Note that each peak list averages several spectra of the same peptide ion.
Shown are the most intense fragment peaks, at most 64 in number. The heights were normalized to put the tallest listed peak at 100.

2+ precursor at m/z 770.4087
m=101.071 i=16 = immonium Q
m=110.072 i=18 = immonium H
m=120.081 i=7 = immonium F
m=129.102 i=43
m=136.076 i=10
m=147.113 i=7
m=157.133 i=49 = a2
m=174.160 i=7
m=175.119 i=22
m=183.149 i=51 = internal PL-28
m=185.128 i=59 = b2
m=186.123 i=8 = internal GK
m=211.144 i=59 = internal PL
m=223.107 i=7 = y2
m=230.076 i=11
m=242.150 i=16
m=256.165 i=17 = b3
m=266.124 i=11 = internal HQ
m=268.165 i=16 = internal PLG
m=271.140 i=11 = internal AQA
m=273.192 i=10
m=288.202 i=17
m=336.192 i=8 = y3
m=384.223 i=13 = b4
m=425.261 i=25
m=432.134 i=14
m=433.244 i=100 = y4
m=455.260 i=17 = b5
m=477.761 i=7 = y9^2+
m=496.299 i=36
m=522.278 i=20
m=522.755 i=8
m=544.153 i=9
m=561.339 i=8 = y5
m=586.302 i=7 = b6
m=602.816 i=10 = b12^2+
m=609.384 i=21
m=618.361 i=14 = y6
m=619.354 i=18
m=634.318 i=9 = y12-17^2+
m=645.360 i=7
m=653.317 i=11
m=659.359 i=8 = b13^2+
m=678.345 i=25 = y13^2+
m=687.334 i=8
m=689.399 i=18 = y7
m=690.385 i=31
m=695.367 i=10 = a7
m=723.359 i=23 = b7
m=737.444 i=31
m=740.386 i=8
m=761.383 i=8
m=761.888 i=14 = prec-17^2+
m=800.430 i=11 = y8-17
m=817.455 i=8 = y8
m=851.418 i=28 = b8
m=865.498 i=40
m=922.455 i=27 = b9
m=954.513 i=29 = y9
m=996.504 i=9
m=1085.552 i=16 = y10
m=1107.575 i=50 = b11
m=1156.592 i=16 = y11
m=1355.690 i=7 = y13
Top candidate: ALAQAMHQAGKPLGF
Confidence: confident, 99%
Other contenders: none found
Mods: none; Molecular formula: C69H110N20O18S; Explained intensity: 64%; Bonds covered: 12 of 14; Source protein: Glyoxalase ElbB (elbB, P0ABU5)

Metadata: Source organism: Escherichia coli. Fragmentation was done with HCD.